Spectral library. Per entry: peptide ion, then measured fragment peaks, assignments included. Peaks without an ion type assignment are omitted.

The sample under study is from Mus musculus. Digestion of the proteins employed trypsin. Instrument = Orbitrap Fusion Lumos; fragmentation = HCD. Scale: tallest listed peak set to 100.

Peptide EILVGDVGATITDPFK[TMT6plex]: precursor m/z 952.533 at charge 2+
157.097(2) <int. VG>,
185.165(5) <int. LV-CO>,
213.160(4) <int. LV>,
215.139(24) <a2>,
225.123(4) <b2-H2O>,
227.175(1) <int. IL>,
228.134(1) <int. VGA>,
230.113(1) <int. GAT>,
230.170(12) <tag ion>,
243.134(27) <b2>,
270.181(2) <int. LVG>,
272.124(6) <int. VGD>,
338.207(7) <b3-H2O>,
343.197(2) <int. GATI>,
356.218(10) <b3>,
371.193(1) <int. VGDV>,
376.276(23) <y1>,
385.208(5) <int. LVGD>,
437.276(2) <b4-H2O>,
455.286(1) <b4>,
523.344(6) <y2>,
609.324(1) <b6-H2O>,
620.397(100) <y3>,
627.335(2) <b6>,
735.423(8) <y4>,
836.470(10) <y5>,
949.555(4) <y6>,
950.558(5) <y6 isotope>,
1050.601(5) <y7>,
1121.638(2) <y8>,
1122.641(2) <y8 isotope>,
1178.661(7) <y9>,
1277.732(1) <y10>,
1449.777(1) <y12>
Assignment confidence: 99%